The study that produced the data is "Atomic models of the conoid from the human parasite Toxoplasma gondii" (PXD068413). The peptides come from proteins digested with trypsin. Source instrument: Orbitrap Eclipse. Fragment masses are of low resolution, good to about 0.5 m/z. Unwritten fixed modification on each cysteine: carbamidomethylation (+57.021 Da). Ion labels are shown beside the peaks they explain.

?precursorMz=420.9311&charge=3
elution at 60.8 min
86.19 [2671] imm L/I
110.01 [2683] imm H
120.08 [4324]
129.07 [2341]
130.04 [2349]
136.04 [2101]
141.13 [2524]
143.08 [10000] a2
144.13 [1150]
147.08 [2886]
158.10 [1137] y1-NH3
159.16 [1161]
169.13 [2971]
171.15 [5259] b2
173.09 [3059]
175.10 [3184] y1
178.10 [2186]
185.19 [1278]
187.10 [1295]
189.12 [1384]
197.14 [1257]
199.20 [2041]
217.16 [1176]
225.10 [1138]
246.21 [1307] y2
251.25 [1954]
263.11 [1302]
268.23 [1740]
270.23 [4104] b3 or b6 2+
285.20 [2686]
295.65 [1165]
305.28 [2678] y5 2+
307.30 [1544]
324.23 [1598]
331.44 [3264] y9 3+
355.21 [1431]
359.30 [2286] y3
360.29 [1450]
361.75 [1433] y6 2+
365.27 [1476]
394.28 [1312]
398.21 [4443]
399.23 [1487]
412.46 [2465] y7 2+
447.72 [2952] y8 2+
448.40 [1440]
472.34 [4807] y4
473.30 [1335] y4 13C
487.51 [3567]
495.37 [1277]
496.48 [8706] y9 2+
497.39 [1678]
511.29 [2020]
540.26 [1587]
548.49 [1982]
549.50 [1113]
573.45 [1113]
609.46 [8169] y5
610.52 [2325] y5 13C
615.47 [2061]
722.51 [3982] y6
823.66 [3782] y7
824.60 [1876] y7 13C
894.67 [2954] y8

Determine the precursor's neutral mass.
Taking the proton mass 1.00728 off the m/z and then multiplying by 3 gives 1259.771 Da.

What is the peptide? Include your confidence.
- GIVPATLHIIAR: high